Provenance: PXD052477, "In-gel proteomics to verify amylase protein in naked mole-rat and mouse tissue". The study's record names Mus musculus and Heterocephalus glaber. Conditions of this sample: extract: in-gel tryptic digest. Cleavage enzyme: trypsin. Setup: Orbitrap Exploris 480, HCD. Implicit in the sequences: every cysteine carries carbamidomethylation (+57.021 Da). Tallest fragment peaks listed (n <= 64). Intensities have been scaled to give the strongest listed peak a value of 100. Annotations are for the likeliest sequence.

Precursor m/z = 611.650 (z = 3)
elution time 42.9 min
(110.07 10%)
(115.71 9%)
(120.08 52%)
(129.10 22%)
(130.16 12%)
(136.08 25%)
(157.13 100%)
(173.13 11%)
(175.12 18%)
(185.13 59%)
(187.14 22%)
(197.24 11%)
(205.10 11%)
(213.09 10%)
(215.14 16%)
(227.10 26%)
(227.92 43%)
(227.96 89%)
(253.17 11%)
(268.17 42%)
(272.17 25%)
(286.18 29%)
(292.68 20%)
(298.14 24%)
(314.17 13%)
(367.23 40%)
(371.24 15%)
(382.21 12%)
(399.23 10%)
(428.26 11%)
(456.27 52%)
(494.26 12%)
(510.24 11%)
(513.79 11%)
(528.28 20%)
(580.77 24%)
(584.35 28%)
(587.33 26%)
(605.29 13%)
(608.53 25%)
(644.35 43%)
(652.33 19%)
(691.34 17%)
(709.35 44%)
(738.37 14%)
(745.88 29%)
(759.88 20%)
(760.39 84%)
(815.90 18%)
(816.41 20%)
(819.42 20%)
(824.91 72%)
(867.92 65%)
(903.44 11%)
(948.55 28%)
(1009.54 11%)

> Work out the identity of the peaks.
120.08	imm(F)
157.13	a2
175.12	y1
185.13	b2
286.18	a3
292.68	y5²⁺
314.17	b3
371.24	y3
456.27	y8²⁺
513.79	y9²⁺
587.33	y10²⁺
644.35	y11²⁺
760.39	y13²⁺
815.90	y14-H2O²⁺
816.41	y14-H2O²⁺ iso1
824.91	y14²⁺
1009.54	y9-NH3

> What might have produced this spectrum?
ALETMNFDVIN(deam)GRPVR
ID confidence: secure